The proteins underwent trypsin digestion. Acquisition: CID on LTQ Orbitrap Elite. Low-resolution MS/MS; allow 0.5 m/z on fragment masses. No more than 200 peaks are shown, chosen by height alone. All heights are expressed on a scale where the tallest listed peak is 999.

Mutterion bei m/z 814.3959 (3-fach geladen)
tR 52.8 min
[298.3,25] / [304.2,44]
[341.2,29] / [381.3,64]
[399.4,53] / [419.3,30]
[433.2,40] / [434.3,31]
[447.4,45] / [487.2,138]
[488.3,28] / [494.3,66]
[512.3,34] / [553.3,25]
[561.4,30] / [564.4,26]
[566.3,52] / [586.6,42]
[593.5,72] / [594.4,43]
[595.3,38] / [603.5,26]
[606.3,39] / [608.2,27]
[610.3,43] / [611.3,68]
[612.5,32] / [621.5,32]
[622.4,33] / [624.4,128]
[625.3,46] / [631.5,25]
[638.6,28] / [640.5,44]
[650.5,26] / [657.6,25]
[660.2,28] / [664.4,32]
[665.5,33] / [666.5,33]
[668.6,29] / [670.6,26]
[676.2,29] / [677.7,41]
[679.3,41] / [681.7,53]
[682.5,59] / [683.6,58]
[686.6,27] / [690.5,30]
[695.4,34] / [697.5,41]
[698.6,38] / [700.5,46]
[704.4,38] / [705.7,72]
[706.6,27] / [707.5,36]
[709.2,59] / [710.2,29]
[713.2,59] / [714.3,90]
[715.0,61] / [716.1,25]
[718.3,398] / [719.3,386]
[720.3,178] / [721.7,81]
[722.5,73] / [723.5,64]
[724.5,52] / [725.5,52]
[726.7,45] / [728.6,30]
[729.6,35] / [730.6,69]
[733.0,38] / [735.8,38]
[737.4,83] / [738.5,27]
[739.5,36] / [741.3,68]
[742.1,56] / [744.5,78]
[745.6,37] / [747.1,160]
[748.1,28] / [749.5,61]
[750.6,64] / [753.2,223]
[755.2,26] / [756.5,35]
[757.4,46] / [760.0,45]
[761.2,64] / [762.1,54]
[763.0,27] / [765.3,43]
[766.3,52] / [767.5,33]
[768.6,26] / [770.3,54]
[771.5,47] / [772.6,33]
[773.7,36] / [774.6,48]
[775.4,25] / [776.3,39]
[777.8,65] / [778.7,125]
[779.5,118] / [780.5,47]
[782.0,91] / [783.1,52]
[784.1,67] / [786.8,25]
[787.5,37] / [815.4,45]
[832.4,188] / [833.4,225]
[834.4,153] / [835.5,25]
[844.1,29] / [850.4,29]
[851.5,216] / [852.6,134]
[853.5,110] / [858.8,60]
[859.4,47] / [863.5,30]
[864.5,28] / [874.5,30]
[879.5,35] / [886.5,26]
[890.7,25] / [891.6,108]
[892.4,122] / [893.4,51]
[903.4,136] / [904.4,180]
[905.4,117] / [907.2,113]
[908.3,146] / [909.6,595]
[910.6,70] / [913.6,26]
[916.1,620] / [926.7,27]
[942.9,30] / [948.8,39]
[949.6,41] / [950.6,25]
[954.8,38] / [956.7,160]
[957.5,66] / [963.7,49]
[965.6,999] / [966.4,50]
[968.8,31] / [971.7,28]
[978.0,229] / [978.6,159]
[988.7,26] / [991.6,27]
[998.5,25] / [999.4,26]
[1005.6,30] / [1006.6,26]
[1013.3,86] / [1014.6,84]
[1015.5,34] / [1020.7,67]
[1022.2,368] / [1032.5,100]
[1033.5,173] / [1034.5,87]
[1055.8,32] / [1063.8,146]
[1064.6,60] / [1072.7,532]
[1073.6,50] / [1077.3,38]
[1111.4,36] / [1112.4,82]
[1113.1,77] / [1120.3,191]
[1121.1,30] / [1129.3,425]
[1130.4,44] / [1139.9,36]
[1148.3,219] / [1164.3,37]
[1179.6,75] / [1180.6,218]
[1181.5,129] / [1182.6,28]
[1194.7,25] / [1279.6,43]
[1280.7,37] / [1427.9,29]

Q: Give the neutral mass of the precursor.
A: 2440.166 Da; that is (m/z − 1.00728) times 3.

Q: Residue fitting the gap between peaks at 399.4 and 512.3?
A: The interval measures 112.9 and matches leucine or isoleucine (L/I), residue mass 113.1.

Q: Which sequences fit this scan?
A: AILTLVNNDDRDSYNLHPGDAQ
How sure: almost certain, 99%
Lower-ranked matches: none

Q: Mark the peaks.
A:
399.4 b4
487.2 y5
488.3 y5 iso1
512.3 b5
624.4 y6
625.3 y6 iso1
714.3 b13^2
737.4 y7
738.5 y7 iso1
753.2 y20^3
833.4 y8-H2O
834.4 y8-H2O iso1
851.5 y8
852.6 y8 iso1
909.6 b16^2
916.1 y16^2
965.6 y17^2
978.0 b17^2
1014.6 y9
1015.5 y9 iso1
1022.2 y18^2
1072.7 y19^2
1112.4 b20^2
1129.3 y20^2
1148.3 b21^2

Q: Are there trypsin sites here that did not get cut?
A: 1: after R11.

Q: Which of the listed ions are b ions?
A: b4, b5, b13, b16, b17, b20 and b21.

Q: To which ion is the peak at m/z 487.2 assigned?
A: m/z 487.2 = y5; the last 5 residues (PGDAQ), charge 1+.

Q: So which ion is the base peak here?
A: You are looking at y17^2 at m/z 965.6, which corresponds to the last 17 residues (VNNDDRDSYNLHPGDAQ), charge 2+.